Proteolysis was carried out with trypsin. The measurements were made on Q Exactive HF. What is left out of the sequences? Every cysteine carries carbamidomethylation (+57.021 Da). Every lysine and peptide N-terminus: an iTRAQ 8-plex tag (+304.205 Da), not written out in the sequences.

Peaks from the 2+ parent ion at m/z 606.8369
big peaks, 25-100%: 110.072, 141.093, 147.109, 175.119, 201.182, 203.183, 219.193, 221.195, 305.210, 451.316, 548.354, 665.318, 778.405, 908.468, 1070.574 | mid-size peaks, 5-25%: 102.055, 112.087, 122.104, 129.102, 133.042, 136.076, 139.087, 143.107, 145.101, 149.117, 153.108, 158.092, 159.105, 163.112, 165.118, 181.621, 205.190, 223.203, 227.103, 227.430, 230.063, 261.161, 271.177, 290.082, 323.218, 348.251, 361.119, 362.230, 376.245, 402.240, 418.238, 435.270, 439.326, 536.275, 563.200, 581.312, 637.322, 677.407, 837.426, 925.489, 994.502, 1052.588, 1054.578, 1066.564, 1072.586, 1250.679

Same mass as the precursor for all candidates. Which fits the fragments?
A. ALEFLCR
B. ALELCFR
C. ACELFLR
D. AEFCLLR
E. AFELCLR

C

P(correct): 0.99
Fragment ions: 102.055 = imm. E | 112.087 = imm. R-17 | 133.042 = imm. C(cam) | 158.092 = y1-17 | 175.119 = y1 | 271.177 = y2-17 | 305.210 = cleaved tag | 348.251 = a1 | 376.245 = b1 | 418.238 = y3-17 | 435.270 = y3 | 536.275 = b2 | 548.354 = y4 | 637.322 = a3 | 665.318 = b3 | 677.407 = y5 | 778.405 = b4 | 837.426 = y6 | 925.489 = b5